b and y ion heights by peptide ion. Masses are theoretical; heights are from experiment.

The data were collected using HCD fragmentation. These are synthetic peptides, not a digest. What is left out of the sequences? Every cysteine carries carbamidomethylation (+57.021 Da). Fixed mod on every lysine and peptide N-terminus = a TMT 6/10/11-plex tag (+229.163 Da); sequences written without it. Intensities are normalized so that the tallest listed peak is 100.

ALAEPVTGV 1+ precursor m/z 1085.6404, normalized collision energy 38
175.1077 3 y2+
276.1554 10 y3+
301.2073 82 b1+
414.2914 100 b2+
472.2766 7 y5+
485.3285 93 b3+
614.3711 79 b4+
711.4238 18 b5+
810.4922 7 b6+
911.5400 2 b7+

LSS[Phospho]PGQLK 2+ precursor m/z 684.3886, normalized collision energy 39
343.2543 83 b1+
376.2757 85 y1+
386.2499 5 y5++
430.2863 35 b2+
489.3598 39 y2+
617.4184 16 y3+
674.4398 14 y4+
771.4926 100 y5+

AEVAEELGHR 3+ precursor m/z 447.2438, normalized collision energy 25
156.5926 3 y2++
175.1190 17 y1+
185.1033 7 y3++
241.6453 18 y4++
301.2073 3 b1+
306.1666 9 y5++
312.1779 11 y2+
369.1993 100 y3+
370.6879 10 y6++
406.2065 11 y7++
430.2499 47 b2+
482.2834 63 y4+
529.3184 86 b3+
583.3062 3 b9++
600.3555 71 b4+
611.3260 40 y5+
729.3980 42 b5+
740.3686 21 y6+
811.4057 5 y7+
858.4406 30 b6+

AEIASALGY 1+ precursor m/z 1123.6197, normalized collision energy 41
301.2073 30 b1+
430.2499 100 b2+
543.3340 34 b3+
614.3711 34 b4+
701.4031 23 b5+
772.4402 4 b6+

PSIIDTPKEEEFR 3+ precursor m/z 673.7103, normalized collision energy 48
175.1190 84 y1+
322.1874 100 y2+
327.2230 3 b1+
414.2550 82 b2+
451.2299 23 y3+
527.3391 61 b3+
580.2725 24 y4+
582.3165 7 y7++
632.8404 6 y8++
640.4232 15 b4+
709.3151 8 y5+
755.4501 50 b5+
856.4977 8 b6+
1163.6259 7 y7+
1264.6735 4 y8+

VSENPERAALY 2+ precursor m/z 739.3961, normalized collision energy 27
182.0812 4 y1+
295.1652 10 y2+
329.2386 38 b1+
416.2707 11 b2+
521.2800 33 b7++
545.3132 31 b3+
556.7985 11 b8++
592.3171 40 b9++
593.3406 30 y5+
648.8591 100 b10++
659.3562 49 b4+
819.4359 28 y7+
885.4515 29 b6+
933.4789 30 y8+
1062.5215 7 y9+
1149.5535 67 y10+
1183.6268 5 b9+

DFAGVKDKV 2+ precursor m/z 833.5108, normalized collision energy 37
345.1971 62 b1+
474.3181 6 y4++
475.3441 100 y2+
492.2656 32 b2+
523.8524 3 y5++
538.8289 6 b6++
552.3631 13 y6++
563.3027 22 b3+
587.8817 9 y7++
590.3711 16 y3+
596.3423 45 b7++
620.3242 23 b4+
661.4158 60 y8++
719.3926 18 b5+
774.9713 15 b8++
947.6290 20 y4+
1046.6974 3 y5+
1076.6505 9 b6+
1103.7189 21 y6+
1174.7560 14 y7+
1191.6774 39 b7+
1321.8243 15 y8+

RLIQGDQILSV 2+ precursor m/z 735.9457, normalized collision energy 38
118.0863 3 y1+
205.1183 16 y2+
318.2024 1 y3+
386.2713 3 b1+
456.7769 94 b6++
520.8062 100 b7++
577.3481 37 b8++
612.4395 2 b3+
633.8902 12 b9++
677.4062 4 b10++
740.4980 1 b4+
912.5464 12 b6+
1040.6050 16 b7+
1153.6891 6 b8+
1266.7732 1 b9+

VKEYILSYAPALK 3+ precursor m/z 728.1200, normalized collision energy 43
329.2386 16 b1+
343.7519 5 b2++
376.2757 58 y1+
408.2732 70 b3++
489.3598 41 y2+
489.8049 100 b4++
546.3469 64 b5++
560.3969 33 y3+
602.8889 45 b6++
646.4049 32 b7++
657.4497 73 y4+
686.4965 4 b2+
727.9366 4 b8++
728.4868 14 y5+
763.4551 3 b9++
815.5391 9 b3+
891.5501 3 y6+
978.5822 15 y7+
1091.6865 9 b5+
1204.7502 3 y9+
1291.8026 3 b7+

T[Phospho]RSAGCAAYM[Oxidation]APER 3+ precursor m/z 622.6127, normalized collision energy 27
175.1190 61 y1+
284.1463 30 b2++
327.6623 25 b3++
363.1809 35 b4++
391.6787 40 y6++
401.2143 31 y3+
411.1842 13 b1+
427.1973 6 y7++
462.7158 10 y8++
471.7069 50 b6++
472.2514 28 y4+
507.2255 72 b7++
542.7440 100 b8++
619.2868 39 y5+
624.2757 66 b9++
697.7934 35 b10++
728.3270 23 y13++
733.3120 36 b11++
782.3502 39 y6+
846.3596 22 b13++
853.3873 27 y7+
924.4244 14 y8+
1141.4764 5 y10+